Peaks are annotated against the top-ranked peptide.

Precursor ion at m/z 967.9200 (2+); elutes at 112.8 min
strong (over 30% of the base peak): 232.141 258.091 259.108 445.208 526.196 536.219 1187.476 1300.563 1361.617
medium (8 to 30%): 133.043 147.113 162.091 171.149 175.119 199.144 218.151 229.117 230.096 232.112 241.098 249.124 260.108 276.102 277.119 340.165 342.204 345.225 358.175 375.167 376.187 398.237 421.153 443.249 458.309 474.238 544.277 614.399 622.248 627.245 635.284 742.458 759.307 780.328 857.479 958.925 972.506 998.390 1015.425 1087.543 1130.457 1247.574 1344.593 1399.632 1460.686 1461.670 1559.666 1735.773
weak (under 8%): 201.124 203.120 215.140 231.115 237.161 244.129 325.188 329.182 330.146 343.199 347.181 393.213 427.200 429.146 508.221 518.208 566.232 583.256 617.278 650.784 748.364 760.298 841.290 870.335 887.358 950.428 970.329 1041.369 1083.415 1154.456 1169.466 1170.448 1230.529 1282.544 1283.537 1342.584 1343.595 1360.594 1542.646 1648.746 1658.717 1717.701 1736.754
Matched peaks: immonium C(cam) at 133.043, y(1) at 147.113, a(1) at 162.091, y(2)-NH3 at 201.124, y(2) at 218.151, a(2) at 249.124, b(2)-H2O at 259.108, b(2) at 277.119, y(3)-H2O at 329.182, b(3)-H2O at 358.175, b(3) at 376.187, y(8)++ at 508.221, b(4)-H2O at 518.208, b(4) at 536.219, b(5)-H2O at 617.278, y(5) at 622.248, b(5) at 635.284, y(11)++ at 650.784, b(6) at 748.364, y(6) at 759.307, y(13)++ at 780.328, y(7)-NH3 at 870.335, y(7) at 887.358, precursor-H2O++ at 958.925, y(8)-NH3 at 998.390, y(8) at 1015.425, y(9) at 1130.457, y(10)-H2O at 1169.466, y(10)-NH3 at 1170.448, y(10) at 1187.476, y(11)-H2O at 1282.544, y(11)-NH3 at 1283.537, y(11) at 1300.563, y(12) at 1399.632, y(13)-NH3 at 1542.646, y(13) at 1559.666, y(14) at 1658.717, b(14) at 1717.701
ID: (ac)-FSVC(cam)VLGDQQHC(cam)DEAK, very high
Formula: C80H123N23O29S2
Precursor error: -2.3 ppm
Bond coverage: 12 of 15
Neutral mass: 1933.825 Da
Order not shown by the fragments: F1-S2, C12-E14

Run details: The biological source of the sample is Homo sapiens. Conditions of this sample: strain: OVISE; material: cultured cells; genotype: ARID1A mutant with tet-inducible wild-type ARID1A; treatment: doxycycline (ARID1A induction); dose: 1 µg/ml; time: 96 h; medium: RPMI 1640 with 10% fetal calf serum. The protein sample was treated with trypsin for digestion. Fragmentation | HCD.